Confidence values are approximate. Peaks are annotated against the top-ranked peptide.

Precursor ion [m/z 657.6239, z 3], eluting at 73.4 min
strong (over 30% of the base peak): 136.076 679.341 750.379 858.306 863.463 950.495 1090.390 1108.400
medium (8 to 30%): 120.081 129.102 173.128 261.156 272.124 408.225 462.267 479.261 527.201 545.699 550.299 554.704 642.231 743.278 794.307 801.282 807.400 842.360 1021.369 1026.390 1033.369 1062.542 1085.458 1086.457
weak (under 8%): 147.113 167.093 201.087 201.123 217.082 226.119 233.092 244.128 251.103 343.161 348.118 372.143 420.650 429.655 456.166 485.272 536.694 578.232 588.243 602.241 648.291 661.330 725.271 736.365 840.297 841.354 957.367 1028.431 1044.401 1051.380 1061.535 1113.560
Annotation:
- y1 +K, 147.113
- y2 +N, 261.156
- y3 +F, 408.225
- y4 +A, 479.261
- y5 +A, 550.299
- y6 +E, 679.341
- y7 +A, 750.379
- y8 +I, 863.463
- y9 +S, 950.495
- y10 +Y, 1113.560
- b3 +H[Carbamidomethyl]M[Oxidation]N, 456.166
- b4 +A, 527.201
- b5 +D, 642.231
- b6 +T, 743.278
- b6^2, 372.143
- b7 +D, 858.306
- b7^2, 429.655
- b8 +Y, 1021.369
- b9 +S, 1108.400
- b9^2, 554.704
- y1-H2O, 129.102
- y2-NH3, 244.128
- y6-H2O, 661.330
- b5-CH4SO, 578.232
- b6-H2O, 725.271
- b7-CH4SO, 794.307
- b7-H2O, 840.297
- b7-H2O^2, 420.650
- b8-CH4SO, 957.367
- b9-CH4SO, 1044.401
- b9-H2O, 1090.390
- b9-H2O^2, 545.699
- b10-H2O^2, 602.241
- a1, 167.093
- internal-SI-CO, 173.128
- internal-AE, 201.087
- internal-SI, 201.123
- internal-DT, 217.082
- internal-YS-H2O, 233.092
- internal-YS, 251.103
- internal-AEA, 272.124
- internal-AEAA, 343.161
- Imm-F, 120.081
- Imm-Y, 136.076
Proposed peptides:
  H[Carbamidomethyl]M[Oxidation]NADTDYSIAEAAFNK [uncertain]
  [Carbamidomethyl]-HM[Oxidation]NADTDYSIAEAAFNK [outside chance]
Same sequence; the site is what is uncertain.
Neutral mass: 1969.850 Da

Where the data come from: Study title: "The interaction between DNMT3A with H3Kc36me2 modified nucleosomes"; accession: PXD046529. Origin (species): Homo sapiens. Sample conditions: material: recombinant DNMT3A1 (1-427) in complex with H3Kc36me2 nucleosomes; treatment: EDC/sulfo-NHS cross-linking; extract: gel bands above DNMT3A1 1-427, tryptic digest. Enzyme used for proteolysis: trypsin. Note that the instrument was Orbitrap Fusion Lumos.